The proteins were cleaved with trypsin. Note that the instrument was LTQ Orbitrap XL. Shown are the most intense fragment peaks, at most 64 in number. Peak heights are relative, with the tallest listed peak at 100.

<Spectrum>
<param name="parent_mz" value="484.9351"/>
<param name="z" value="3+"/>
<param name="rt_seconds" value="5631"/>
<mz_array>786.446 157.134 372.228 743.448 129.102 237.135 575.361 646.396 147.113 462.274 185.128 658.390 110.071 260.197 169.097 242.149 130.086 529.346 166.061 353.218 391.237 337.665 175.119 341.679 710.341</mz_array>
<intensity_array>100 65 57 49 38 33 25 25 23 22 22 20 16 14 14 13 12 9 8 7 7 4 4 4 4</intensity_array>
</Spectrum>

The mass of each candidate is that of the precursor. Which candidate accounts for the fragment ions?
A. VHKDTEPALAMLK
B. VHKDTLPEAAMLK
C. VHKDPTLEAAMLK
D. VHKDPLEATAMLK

A, i.e. VHKDTEPALAMLK. Matched b and y ions per candidate: 10 for A, 5 for B, 5 for C and 5 for D.

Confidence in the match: 0.99
Peak annotations:
- H immonium, 110.07
- y1-H2O, 129.10
- y1-NH3, 130.09
- y1, 147.11
- internal-AL-CO, 157.13
- internal-PA, 169.10
- internal-AL, 185.13
- b2, 237.14
- y2, 260.20
- internal-PALA, 353.22
- y7++, 372.23
- y3, 391.24
- y4, 462.27
- y5, 575.36
- y6, 646.40
- b6, 710.34
- y7, 743.45